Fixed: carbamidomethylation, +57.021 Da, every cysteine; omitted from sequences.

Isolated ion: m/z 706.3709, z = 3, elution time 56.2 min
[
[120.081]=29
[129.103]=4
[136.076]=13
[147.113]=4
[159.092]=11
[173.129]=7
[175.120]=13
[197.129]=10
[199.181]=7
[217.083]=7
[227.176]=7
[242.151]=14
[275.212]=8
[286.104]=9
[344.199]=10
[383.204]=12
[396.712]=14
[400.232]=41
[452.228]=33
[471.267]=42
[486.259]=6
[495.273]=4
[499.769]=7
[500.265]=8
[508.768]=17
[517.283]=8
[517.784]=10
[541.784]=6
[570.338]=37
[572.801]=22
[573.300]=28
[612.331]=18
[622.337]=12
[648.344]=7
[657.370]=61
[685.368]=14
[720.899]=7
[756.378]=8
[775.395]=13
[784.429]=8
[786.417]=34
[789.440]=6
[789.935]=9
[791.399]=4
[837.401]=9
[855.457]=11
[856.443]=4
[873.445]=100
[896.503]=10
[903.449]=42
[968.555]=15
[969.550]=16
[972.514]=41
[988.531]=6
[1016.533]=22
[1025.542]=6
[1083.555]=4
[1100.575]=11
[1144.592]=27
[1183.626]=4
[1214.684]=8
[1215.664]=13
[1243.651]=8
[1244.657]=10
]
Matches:
1) FPRPNYQLQVSESVAPGAR via the M+1 peak - high, 90%
Chemical formula: C94H146N28O28; Calculated mass: 2115.0861 Da; Cleavages seen: 12 of 18; Organism: Homo sapiens
Ion assignments: Imm-F (120.081), Imm-Y (136.076), y1 (175.120), int SE (217.083), int QL (242.151), y4-NH3 (383.204), y4 (400.232), b7^2+ (452.228), y5 (471.267), b8-H2O^2+ (499.769), b8^2+ (508.768), y11-H2O^2+ (541.784), y6 (570.338), b9^2+ (572.801), b9^2+ isotope (573.300), b5 (612.331), b10^2+ (622.337), y7 (657.370), int PRPNYQ (756.378), b6 (775.395), y8 (786.417), y9 (873.445), b7 (903.449), y10 (972.514), b8 (1016.533), y11-NH3 (1083.555), y11 (1100.575), b9 (1144.592), a10 (1215.664), b10 (1243.651), b10 isotope (1244.657)

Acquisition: The biological source of the sample is Homo sapiens. Proteolysis was carried out with trypsin. Fragmentation: HCD.